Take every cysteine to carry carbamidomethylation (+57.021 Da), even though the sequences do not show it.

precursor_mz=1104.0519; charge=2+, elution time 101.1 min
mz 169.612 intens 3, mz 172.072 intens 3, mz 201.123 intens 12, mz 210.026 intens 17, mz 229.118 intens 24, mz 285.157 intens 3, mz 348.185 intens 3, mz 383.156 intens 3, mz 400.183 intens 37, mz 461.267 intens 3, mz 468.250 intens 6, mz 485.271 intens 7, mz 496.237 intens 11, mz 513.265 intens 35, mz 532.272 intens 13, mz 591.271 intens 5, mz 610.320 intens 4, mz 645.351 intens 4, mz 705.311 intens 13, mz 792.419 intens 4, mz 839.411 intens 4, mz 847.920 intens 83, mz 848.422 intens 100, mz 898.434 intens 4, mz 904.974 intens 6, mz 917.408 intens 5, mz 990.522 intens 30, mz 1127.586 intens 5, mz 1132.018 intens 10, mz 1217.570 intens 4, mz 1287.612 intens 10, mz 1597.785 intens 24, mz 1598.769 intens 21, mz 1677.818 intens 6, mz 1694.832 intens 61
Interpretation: DLGNLPPNVCHPTFLGEQAK, probability 0.99
Chemical formula: C97H151N27O30S | Intensity explained: 86% | Bond coverage: 10 of 19 | Precursor neutral mass: 2206.089 Da
Fragment assignments: {"172.072": "int(GN)", "201.123": "a(2)+", "229.118": "b(2)+", "285.157": "int(LGN)", "383.156": "b(4)-NH3+", "400.183": "b(4)+", "485.271": "a(5)+", "496.237": "b(5)-NH3+", "513.265": "b(5)+", "532.272": "y(5)+", "610.320": "b(6)+", "645.351": "y(6)+", "705.311": "int(PPNVCH)", "792.419": "y(7)+", "839.411": "y(15)-NH3++", "847.920": "y(15)++", "848.422": "y(15)++ M+1", "990.522": "y(9)+", "1127.586": "y(10)+", "1217.570": "b(11)+", "1287.612": "y(11)+", "1597.785": "y(14)+", "1677.818": "y(15)-NH3+", "1694.832": "y(15)+"}

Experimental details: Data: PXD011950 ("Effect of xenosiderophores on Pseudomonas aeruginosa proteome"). The biological material was derived from Pseudomonas aeruginosa PAO1. Sample details: strain: PAO1; material: cell lysate; medium: iron-starvation medium. Peptides were generated by digestion with trypsin. Instrument used: Q Exactive.